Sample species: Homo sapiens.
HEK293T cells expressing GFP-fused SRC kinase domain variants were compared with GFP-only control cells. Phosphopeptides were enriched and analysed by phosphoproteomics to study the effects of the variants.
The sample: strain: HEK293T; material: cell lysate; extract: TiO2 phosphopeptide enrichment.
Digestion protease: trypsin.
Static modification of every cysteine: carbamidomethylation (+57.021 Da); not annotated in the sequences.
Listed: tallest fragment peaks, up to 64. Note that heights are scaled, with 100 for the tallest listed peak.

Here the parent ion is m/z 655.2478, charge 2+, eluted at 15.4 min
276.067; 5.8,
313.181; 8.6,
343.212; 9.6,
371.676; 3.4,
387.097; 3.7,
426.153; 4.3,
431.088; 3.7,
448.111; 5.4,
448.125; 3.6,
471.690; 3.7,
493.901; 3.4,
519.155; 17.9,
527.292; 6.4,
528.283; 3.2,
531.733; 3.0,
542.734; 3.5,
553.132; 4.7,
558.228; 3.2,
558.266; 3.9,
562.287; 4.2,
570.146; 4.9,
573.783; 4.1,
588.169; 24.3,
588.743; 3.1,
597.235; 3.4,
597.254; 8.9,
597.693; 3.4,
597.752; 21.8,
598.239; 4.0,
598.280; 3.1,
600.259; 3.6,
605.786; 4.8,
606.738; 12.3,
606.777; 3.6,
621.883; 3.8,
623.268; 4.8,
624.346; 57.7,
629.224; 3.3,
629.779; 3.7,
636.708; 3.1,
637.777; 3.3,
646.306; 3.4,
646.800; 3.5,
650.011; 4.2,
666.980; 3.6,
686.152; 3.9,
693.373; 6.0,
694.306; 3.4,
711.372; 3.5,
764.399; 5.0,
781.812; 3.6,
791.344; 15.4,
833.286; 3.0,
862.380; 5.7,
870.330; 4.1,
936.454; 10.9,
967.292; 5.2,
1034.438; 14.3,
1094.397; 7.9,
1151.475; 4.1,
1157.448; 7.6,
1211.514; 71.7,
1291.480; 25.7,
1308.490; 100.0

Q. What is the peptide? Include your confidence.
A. CDGDAS[Phospho]PPSPAR
How sure: 0.99

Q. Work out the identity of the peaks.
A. b2 at 276.067; y3 at 343.212; b4 at 448.111; b5 at 519.155; y5 at 527.292; b6-H3PO4 at 588.169; y6 at 624.346; b6 at 686.152; y7-H3PO4 at 693.373; y8-H3PO4 at 764.399; y7 at 791.344; y8 at 862.380; y10-H3PO4 at 936.454; b9 at 967.292; y10 at 1034.438

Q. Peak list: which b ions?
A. b2, b4, b5, b6 and b9.

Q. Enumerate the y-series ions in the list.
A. y3, y5, y6, y7, y8 and y10.

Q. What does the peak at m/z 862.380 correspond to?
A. The ion at m/z 862.380 is y8, corresponding to the last 8 residues (ASPPSPAR), charge 1+.